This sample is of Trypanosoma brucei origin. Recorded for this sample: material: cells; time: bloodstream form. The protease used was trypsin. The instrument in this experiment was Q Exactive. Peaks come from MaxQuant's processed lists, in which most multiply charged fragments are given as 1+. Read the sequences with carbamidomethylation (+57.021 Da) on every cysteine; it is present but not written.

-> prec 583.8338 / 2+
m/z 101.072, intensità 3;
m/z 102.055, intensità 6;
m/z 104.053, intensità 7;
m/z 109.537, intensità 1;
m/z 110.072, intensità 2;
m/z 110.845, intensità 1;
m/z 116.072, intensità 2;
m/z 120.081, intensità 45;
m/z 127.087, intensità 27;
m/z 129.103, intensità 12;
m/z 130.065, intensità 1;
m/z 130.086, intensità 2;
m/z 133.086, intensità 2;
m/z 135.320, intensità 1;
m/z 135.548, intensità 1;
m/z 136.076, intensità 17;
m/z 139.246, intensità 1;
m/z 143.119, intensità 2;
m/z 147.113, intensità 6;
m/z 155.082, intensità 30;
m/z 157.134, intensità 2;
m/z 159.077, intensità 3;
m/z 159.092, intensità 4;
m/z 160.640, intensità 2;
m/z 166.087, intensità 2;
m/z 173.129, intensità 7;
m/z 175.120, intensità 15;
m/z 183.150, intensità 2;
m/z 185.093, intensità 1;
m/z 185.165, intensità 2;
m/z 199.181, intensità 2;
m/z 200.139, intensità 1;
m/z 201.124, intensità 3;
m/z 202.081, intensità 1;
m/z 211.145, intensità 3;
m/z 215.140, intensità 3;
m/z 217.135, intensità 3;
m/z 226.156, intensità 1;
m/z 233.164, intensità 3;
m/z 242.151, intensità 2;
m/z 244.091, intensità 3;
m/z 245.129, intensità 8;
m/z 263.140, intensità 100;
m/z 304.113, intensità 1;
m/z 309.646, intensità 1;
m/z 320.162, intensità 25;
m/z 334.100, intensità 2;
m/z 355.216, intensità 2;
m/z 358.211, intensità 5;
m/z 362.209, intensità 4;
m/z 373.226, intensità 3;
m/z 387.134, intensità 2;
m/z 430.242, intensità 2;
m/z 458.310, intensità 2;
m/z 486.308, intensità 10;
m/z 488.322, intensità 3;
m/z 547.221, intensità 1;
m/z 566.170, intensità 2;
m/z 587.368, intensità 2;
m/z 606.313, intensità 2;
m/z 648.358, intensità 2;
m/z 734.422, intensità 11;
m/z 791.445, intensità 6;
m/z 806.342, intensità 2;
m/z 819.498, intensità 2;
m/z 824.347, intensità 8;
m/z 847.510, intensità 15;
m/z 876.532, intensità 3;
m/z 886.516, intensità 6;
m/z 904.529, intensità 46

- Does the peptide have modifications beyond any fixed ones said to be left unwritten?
  Negative.

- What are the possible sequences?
  #1 KPFITFLGPF [99%]

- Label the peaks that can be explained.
  immonium F (120.08) | int. GP-28 (127.09) | int. GP (155.08) | y1 (166.09) | int. IT (215.14) | b2 (226.16) | y2-18 (245.13) | y2 (263.14) | y3 (320.16) | b3-18 (355.22) | int. PFI (358.21) | int. FIT (362.21) | b3 (373.23) | a4 (458.31) | b4 (486.31) | b6 (734.42) | b7 (847.51) | a8 (876.53) | b8-18 (886.52) | b8 (904.53)